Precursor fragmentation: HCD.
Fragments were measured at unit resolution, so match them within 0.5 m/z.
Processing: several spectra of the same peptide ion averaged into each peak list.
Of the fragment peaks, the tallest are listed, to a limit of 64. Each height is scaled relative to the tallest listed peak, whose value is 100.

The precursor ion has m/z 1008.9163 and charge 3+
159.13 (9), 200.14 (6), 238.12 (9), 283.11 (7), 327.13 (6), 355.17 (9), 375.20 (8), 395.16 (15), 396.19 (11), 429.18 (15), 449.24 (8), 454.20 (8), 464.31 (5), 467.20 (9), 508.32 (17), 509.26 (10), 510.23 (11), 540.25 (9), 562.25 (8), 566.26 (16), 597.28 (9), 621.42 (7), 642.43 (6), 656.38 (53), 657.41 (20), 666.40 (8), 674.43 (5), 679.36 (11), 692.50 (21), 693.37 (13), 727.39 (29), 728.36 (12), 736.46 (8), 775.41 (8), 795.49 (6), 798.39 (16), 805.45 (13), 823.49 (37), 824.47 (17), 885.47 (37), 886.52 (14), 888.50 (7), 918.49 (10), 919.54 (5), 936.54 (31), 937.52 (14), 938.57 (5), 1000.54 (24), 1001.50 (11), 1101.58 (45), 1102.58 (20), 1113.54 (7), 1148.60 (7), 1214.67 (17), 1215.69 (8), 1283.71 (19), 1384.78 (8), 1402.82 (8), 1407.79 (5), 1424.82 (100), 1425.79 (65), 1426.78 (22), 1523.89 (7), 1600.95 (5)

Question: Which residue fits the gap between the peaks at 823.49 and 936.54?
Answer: The spacing of 113.05 matches leucine or isoleucine (L/I), whose residue mass is 113.08.

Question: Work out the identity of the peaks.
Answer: 375.20: y3, 429.18: b4, 597.28: b6, 656.38: y6, 657.41: y6 isotope, 666.40: b13 2+, 727.39: y7, 728.36: y7 isotope, 795.49: a8, 798.39: y8, 805.45: b8-H2O, 823.49: b8, 824.47: b8 isotope, 885.47: y9, 886.52: y9 isotope, 918.49: b9-H2O, 919.54: b9-H2O isotope, 936.54: b9, 937.52: b9 isotope, 1000.54: y10, 1001.50: y10 isotope, 1101.58: y11, 1102.58: y11 isotope, 1214.67: y12, 1215.69: y12 isotope, 1384.78: b14-H2O, 1402.82: b14, 1407.79: y14-NH3, 1424.82: y14, 1523.89: y15, 1600.95: b16

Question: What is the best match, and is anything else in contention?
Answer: LSLDPALLLPNPSAVVPLLTDSAAPLASLR - very high

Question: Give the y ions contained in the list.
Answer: y3, y6, y7, y8, y9, y10, y11, y12, y14 and y15.

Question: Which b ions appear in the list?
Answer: b4, b6, b8, b9, b13, b14 and b16.

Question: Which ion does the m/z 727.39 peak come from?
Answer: At m/z 727.39 the ion is y7, which denotes the last 7 residues (APLASLR), charge 1+.

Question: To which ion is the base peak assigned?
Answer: m/z 1424.82 is identified as y14, representing the last 14 residues (PLLTDSAAPLASLR), charge 1+.